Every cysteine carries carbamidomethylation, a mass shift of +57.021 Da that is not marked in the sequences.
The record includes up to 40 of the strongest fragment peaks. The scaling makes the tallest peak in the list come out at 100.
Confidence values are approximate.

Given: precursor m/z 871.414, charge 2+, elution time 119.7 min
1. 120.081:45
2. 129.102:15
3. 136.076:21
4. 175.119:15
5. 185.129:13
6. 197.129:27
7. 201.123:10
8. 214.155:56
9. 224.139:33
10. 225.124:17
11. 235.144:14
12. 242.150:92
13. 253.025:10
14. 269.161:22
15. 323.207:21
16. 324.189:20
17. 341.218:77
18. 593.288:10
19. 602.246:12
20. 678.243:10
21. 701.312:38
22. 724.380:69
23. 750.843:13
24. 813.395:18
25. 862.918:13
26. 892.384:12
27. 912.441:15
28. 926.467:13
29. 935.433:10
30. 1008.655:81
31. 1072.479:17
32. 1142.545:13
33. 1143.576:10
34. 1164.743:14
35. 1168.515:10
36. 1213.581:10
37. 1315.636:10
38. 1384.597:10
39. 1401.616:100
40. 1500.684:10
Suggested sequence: QLVPTMCGMPLNMHL
Posterior probability: 90%
Modifications: only the fixed ones | Formula: C74H124N20O20S4 | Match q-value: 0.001 | Specificity: one end was not made by the enzyme | Order not shown by the fragments: Q1-L2, P4-M6, G8-M9, P10-M13, H14-L15
Explained peaks: {"int. VP": 197.13, "a2": 214.16, "b2-H2O": 224.14, "b2-NH3": 225.12, "b2": 242.15, "y2": 269.16, "b3-H2O": 323.21, "b3-NH3": 324.19, "b3": 341.22, "int. PLNMH": 593.29, "int. PTMCGM": 678.24, "y12 2+": 701.31, "y6": 724.38, "y13 2+": 750.84, "y8": 912.44, "y9": 1072.48, "y12-NH3": 1384.60, "y12": 1401.62, "y13": 1500.68}

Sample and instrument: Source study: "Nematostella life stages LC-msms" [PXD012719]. The biological source of the sample is Nematostella vectensis. Peptides were generated by digestion with trypsin. Fragmentation by HCD; spectra measured on Q Exactive.